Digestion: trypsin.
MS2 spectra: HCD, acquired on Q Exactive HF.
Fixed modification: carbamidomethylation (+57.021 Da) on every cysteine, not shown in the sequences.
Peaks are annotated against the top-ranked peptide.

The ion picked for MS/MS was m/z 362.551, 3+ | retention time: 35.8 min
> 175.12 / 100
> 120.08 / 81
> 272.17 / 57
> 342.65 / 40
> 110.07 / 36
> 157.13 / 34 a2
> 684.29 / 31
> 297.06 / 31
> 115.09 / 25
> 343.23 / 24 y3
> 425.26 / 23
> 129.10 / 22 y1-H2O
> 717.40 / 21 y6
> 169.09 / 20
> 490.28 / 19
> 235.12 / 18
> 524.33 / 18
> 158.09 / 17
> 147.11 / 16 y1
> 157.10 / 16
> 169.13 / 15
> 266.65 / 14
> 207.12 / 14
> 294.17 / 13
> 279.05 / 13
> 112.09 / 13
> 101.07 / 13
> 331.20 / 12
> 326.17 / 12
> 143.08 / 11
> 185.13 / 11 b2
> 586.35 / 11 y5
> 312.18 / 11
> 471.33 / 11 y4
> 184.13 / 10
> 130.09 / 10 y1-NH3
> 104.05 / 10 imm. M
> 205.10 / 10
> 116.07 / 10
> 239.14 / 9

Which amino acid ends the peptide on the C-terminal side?
Lysine, i.e. K.

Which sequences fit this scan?
IAALMDKPVK (99%)

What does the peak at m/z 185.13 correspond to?
m/z 185.13 is b2: the first 2 residues (IA), charge 1+.

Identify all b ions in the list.
b2.

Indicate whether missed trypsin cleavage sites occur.
None.